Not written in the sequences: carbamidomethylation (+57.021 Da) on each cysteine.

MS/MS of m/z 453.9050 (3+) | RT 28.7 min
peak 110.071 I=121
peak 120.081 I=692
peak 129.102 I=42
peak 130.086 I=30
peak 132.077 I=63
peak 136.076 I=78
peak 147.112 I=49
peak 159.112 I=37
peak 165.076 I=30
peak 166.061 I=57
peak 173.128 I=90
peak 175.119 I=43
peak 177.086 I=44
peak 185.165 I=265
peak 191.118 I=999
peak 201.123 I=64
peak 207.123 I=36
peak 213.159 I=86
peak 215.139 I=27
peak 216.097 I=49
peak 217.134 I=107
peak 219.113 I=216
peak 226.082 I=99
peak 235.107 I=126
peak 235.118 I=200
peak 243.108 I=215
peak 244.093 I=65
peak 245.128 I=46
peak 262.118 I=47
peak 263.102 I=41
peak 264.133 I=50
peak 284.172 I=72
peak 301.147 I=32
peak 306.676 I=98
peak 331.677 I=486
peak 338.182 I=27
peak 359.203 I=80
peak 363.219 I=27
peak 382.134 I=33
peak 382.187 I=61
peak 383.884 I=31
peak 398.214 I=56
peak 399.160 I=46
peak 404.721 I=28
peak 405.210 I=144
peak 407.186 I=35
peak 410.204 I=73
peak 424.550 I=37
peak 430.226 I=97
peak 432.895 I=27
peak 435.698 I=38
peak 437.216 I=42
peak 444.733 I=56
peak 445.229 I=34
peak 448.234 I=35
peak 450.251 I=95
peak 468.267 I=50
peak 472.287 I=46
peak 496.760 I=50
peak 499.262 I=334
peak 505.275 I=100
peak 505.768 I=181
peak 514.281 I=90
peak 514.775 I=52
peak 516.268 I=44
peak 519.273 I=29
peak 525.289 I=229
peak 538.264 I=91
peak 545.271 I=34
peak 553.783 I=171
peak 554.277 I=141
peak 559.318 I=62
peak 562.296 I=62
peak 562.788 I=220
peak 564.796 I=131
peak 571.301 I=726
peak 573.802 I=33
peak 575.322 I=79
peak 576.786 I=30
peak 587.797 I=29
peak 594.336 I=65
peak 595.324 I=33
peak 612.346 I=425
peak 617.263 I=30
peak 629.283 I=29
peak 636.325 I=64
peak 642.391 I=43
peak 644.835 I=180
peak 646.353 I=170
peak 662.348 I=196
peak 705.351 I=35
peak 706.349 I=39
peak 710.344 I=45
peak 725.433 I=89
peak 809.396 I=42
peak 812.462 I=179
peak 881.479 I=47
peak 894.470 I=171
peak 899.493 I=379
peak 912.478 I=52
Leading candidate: AFNQSSILTNHK (prob. 0.99)
Modifications: none
Molecular formula: C59H94N18O19
Monoisotopic mass: 1358.6943 Da
Mass error: -0.8 ppm
Intensity explained: 56%
Backbone bonds with an ion: 11 of 11
Stretches of unproven order: none
Fragment matches: a2 = 191.118, y10++ = 571.301, imm F = 120.081, y5 = 612.346, y8 = 899.493, y4 = 499.262, y10-NH3++ = 562.788, b2 = 219.113, internal-NQ = 243.108, y9-NH3++ = 505.768, y11++ = 644.835, y7 = 812.462, imm H = 110.071, y9-H2O++ = 505.275, y5++ = 306.676, y11+++ = 430.226, y8++ = 450.251, y9++ = 514.281, internal-SI-CO = 173.128, y6 = 725.433, y2 = 284.172, y5-H2O = 594.336, y11-NH3++ = 636.325, internal-SI = 201.123, y10-H2O++ = 562.296, y3 = 398.214, internal-QS = 216.097, y1 = 147.112, internal-FN = 262.118, y8-H2O = 881.479, y1-H2O = 129.102, precursor-NH3+++ = 448.234, y5-NH3 = 595.324, b6-H2O = 617.263, y1-NH3 = 130.086, internal-LT = 215.139, y6++ = 363.219

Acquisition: Recorded for this sample: run type: standard. The fragments were produced by HCD. Sample: chemically synthesised peptides.